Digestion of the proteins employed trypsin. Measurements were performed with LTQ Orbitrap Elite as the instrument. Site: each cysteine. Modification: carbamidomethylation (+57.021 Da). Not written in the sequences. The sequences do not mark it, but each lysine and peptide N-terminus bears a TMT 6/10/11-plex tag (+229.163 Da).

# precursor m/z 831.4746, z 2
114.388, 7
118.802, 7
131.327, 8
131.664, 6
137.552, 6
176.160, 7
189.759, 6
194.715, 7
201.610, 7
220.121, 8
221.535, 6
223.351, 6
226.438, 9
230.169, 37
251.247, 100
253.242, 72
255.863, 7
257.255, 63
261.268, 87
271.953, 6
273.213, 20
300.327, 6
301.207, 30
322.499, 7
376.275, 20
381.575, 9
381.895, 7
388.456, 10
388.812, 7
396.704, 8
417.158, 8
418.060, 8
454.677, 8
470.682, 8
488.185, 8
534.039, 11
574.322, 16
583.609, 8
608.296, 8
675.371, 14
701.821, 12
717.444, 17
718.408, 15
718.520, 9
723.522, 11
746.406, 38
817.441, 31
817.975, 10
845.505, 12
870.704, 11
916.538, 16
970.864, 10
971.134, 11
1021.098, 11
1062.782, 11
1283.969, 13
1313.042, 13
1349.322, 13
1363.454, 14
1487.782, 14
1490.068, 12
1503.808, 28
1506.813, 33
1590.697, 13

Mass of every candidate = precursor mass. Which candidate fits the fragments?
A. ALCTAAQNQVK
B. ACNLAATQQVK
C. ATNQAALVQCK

The peptide is ALCTAAQNQVK (A).

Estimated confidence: 0.99
Fragment matches: 230.169: intact tag, 273.213: a1, 301.207: b1, 376.275: y1, 574.322: b3, 675.371: b4, 717.444: y4, 718.408: a5, 746.406: b5, 817.441: b6, 845.505: y5, 916.538: y6